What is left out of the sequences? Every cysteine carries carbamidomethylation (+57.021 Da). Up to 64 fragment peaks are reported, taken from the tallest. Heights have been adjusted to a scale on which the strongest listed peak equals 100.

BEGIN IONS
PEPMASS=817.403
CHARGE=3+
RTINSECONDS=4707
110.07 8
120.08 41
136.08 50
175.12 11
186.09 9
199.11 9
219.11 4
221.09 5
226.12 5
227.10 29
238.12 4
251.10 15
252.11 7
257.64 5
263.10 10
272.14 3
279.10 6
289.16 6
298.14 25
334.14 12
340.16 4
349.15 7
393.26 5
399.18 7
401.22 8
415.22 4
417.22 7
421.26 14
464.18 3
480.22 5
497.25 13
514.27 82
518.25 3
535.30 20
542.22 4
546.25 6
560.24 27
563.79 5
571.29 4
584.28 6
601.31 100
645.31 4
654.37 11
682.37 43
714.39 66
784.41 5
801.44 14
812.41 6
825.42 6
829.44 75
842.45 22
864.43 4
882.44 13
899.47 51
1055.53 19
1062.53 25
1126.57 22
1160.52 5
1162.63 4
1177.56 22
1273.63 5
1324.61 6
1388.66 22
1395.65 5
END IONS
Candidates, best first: {"ALVHNFFPEAFDYGQLSPQNR": "99%"}
Chemical formula: C113H160N30O32 | Monoisotopic mass: 2449.1815 Da | Intensity explained: 93% | Neutral mass: 2449.187 Da
Assigned peaks: y1 175.12, y2 289.16, y4 514.27, y4(2+) 257.64, y5 601.31, y6 714.39, y7 842.45, y8 899.47, y9 1062.53, y10 1177.56, b4 421.26, b5 535.30, b6 682.37, b7 829.44, b7(2+) 415.22, b9 1055.53, b10 1126.57, b10(2+) 563.79, b11 1273.63, b12 1388.66, y2-NH3 272.14, y4-NH3 497.25, y5-NH3 584.28, y7-NH3 825.42, y8-NH3 882.44, b7-NH3 812.41, a4 393.26, a6 654.37, a7 801.44, internal-GQ 186.09, internal-PE-CO 199.11, internal-AF 219.11, internal-YG 221.09, internal-PQ 226.12, internal-PE 227.10, internal-DY-CO 251.10, internal-HN 252.11, internal-FD 263.10, internal-DY 279.10, internal-PEA 298.14, internal-AFD 334.14, internal-PQN 340.16, internal-YGQ 349.15, internal-HNF 399.18, internal-DYGQ 464.18, internal-HNFF 546.25, internal-PEAFD 560.24, imm(H) 110.07, imm(F) 120.08, imm(Y) 136.08

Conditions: Species: Homo sapiens. The sample: clinical group: histologically normal; time: adult; material: urinary bladder; extract: basic reversed-phase peptide fractionation; method: basic reversed-phase fractionation, LTQ Orbitrap Elite; fraction: 05. Fragmented using HCD.